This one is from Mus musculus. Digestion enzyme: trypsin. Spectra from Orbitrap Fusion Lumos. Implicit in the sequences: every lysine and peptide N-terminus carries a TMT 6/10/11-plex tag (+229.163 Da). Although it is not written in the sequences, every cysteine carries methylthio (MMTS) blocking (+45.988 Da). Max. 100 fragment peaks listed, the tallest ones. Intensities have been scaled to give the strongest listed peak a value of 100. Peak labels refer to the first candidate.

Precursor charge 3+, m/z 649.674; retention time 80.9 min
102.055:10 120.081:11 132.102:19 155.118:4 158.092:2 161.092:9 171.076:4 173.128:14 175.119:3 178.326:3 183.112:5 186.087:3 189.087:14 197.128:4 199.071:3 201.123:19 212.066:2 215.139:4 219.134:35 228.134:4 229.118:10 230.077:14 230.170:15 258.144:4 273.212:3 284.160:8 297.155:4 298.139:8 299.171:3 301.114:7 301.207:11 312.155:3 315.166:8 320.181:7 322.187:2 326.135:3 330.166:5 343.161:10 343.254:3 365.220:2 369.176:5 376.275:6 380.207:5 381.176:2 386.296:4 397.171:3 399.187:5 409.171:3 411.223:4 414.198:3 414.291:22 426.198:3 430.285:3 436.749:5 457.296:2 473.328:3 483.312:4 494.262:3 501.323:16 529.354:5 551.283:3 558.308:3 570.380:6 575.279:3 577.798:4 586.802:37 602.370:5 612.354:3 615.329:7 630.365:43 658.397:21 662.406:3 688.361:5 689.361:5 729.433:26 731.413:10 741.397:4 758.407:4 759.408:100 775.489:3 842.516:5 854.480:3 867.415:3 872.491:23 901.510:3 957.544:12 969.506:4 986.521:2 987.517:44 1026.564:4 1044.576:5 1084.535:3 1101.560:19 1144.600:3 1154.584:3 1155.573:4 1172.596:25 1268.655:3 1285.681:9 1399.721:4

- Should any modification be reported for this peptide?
  No, there is none to report.

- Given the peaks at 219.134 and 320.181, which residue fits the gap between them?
  The gap is 101.047, which matches threonine (T), residue mass 101.048.

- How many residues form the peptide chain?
  Peptide length = 16 residues.

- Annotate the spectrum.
  y1+ = 132.10, y2+ = 219.13, y3+ = 320.18, b1+ = 301.21, b2+ = 414.29, b3+ = 501.32, b4+ = 630.37, b5+ = 759.41, b6+ = 872.49, b7+ = 987.52, b8+ = 1101.56, b9+ = 1172.60, b10+ = 1285.68, b11+ = 1399.72, y2-H2O+ = 201.12, b3-H2O+ = 483.31, b4-H2O+ = 612.35, b5-H2O+ = 741.40, b6-H2O+ = 854.48, b7-H2O+ = 969.51, b8-NH3+ = 1084.54, b9-H2O+ = 1154.58, b9-NH3+ = 1155.57, b10-NH3+ = 1268.66, a1+ = 273.21, a2+ = 386.30, a3+ = 473.33, a4+ = 602.37, a5+ = 731.41, a9+ = 1144.60, int. NA-CO = 158.09, int. TS-CO = 161.09, int. TS-H2O = 171.08, int. NA = 186.09, int. TS = 189.09, int. IT-H2O = 197.13, int. IT = 215.14, int. LN = 228.13, int. LD = 229.12, int. DN = 230.08, int. NAL = 299.17, int. DNA = 301.11, int. ISE-H2O = 312.16, int. ISE = 330.17, int. LDN = 343.16, int. LDNA = 414.20, E immonium = 102.06, cleaved tag = 230.17

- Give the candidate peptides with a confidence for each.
  AISEELDNALNDITSL 0.99

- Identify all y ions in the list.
  y1, y2 and y3.

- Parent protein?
  Tropomyosin beta chain (Tpm2, P58774), residues 269 to 284.